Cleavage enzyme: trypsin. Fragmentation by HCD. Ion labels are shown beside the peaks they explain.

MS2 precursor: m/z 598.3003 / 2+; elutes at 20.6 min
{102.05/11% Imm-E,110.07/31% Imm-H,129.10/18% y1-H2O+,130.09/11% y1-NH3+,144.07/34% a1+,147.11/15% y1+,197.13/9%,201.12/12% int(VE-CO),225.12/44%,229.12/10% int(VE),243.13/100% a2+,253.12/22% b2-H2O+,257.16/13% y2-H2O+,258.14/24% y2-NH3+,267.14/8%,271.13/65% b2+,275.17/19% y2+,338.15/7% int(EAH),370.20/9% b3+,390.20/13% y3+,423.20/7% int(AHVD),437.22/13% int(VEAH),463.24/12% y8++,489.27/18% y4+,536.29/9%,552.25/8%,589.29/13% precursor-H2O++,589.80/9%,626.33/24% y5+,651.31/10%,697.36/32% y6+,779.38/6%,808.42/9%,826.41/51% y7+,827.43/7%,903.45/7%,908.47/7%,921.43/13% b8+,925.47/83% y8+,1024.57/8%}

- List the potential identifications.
  #1 [Acetyl]-EVVEAHVDQK (0.99)

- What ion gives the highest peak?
  The m/z 243.13 peak is a2+, meaning the first 2 residues (EV), charge 1+, minus CO.

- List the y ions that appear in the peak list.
  y1, y2, y3, y4, y5, y6, y7 and y8.

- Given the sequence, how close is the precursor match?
  Error -1.7 ppm vs. calculated m/z 598.3013.

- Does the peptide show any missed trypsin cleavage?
  The peptide contains none.